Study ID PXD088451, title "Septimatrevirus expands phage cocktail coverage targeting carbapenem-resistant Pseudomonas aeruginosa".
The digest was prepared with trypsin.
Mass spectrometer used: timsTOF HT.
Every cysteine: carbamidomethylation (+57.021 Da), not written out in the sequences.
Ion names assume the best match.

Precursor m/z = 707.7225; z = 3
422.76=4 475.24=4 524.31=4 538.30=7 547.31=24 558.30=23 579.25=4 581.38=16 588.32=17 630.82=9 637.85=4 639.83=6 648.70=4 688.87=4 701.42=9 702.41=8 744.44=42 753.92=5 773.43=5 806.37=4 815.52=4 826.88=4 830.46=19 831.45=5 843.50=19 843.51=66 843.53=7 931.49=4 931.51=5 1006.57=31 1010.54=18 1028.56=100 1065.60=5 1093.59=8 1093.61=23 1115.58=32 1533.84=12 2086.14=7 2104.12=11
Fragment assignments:
ion	m/z
y3	475.24
y4	588.32
y5	701.42
y6	830.46
y7	931.49
y8	1028.56
y9	1115.58
y9²⁺	558.30
y10²⁺	639.83
b5	581.38
b6	744.44
b7	843.51
b8	1006.57
b9	1093.61
b9²⁺	547.31
b13	1533.84
y8-H2O	1010.54
y10-H2O²⁺	630.82
b9-H2O²⁺	538.30
b11-NH3²⁺	637.85
Candidate peptides:
1) IRPTLYVYSPTEIINWR 0.99
Modified residues: none
Calculated mass: 2120.1419 Da
Error: +1.8 ppm
Matched intensity: 80%
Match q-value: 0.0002
From protein: Portal protein (S3_008, A0A3S8G5Z0)
Order not fixed by the main ion series: I1-L5, N15-R17